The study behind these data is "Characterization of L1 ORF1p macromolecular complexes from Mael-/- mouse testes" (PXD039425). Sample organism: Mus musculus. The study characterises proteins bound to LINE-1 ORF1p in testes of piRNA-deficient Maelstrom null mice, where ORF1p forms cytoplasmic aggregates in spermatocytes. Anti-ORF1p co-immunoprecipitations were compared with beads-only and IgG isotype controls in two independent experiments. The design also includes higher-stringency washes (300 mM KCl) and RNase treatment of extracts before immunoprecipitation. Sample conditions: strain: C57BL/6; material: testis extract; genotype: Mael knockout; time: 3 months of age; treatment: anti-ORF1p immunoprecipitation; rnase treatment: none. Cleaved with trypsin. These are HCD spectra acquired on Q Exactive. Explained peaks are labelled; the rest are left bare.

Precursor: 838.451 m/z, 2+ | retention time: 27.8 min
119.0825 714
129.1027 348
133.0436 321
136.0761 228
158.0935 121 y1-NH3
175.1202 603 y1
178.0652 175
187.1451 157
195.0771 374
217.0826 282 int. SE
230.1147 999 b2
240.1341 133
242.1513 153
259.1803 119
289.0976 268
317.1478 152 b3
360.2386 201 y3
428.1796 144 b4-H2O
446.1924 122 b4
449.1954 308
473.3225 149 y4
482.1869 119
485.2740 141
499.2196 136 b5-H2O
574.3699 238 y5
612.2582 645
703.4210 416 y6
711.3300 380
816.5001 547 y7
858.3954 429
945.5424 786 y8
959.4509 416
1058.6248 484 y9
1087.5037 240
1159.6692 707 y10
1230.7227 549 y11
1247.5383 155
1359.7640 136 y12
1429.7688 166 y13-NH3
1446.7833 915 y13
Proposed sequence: TQSEATLEIETLGKR, 99%
Calculated mass: 1674.8788 Da
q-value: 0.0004
Measured neutral mass: 1674.887 Da